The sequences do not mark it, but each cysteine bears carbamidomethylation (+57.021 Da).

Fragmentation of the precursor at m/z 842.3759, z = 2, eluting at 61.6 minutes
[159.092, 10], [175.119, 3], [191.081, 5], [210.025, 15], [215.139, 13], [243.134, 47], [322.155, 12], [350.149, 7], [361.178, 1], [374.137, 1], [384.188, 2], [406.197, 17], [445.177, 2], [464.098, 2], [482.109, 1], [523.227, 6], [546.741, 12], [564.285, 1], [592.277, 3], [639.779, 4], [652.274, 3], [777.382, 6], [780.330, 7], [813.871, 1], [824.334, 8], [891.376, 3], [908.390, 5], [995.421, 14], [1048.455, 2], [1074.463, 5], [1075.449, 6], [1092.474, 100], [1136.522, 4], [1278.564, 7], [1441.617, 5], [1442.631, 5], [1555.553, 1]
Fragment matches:
- y1, 175.119
- y4, 523.227
- y5, 652.274
- y6, 780.330
- y7, 908.390
- y8, 995.421
- y9, 1092.474
- y9^2, 546.741
- y10, 1278.564
- y10^2, 639.779
- y11, 1441.617
- b2, 243.134
- b3, 406.197
- b4, 592.277
- y9-H2O, 1074.463
- y9-NH3, 1075.449
- a2, 215.139
- a4, 564.285
- int. YW-CO, 322.155
- int. YW, 350.149
- imm W, 159.092
- y11+i, 1442.631
Sequence: IEYWPSQQECTSR (prob. 99%)
PTMs: only the fixed ones
Monoisotopic mass: 1682.7359 Da
Matched intensity: 84%
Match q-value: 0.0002
Observed mass: 1682.737 Da
Cleavage: one end was not made by the enzyme

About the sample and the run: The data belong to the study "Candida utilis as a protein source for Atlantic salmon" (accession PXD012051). Taxon: Salmo salar. Sample conditions: material: blood plasma. The digestion used trypsin. The spectra were recorded on Q Exactive.